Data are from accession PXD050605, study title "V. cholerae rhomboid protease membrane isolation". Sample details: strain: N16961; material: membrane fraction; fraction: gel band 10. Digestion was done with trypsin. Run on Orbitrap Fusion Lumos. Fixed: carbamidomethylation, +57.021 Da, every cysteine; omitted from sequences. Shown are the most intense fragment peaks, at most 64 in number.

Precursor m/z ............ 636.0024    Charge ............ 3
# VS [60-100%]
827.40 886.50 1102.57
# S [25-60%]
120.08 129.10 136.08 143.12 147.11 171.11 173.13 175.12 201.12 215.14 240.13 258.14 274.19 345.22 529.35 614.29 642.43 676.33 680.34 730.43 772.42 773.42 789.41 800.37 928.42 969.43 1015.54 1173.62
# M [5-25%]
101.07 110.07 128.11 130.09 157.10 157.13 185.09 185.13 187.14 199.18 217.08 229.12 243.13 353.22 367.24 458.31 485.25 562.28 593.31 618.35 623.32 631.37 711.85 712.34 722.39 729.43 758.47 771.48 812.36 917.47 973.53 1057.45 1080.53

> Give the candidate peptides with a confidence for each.
GVTLLPSSAYQLNSEAQK
How sure: confident
Other contenders: -

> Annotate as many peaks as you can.
mz,ion
101.07,imm Q
129.10,a2
130.09,y1-17
136.08,imm Y
147.11,y1
157.10,b2
240.13,b3-18
258.14,b3
353.22,b4-18
562.28,y5
676.33,y6
711.85,y13^2+
712.34,y13^2+ M+1
789.41,y7
917.47,y8
1080.53,y9
Another precursor seems to contribute: VASEDELAIGLR/2 at m/z 636.84, with b2 171.11, y1 175.12, y3 345.22, y4 458.31, y5 529.35, y6 642.43, y8 886.50, y9 1015.54, y10 1102.57, y11 1173.62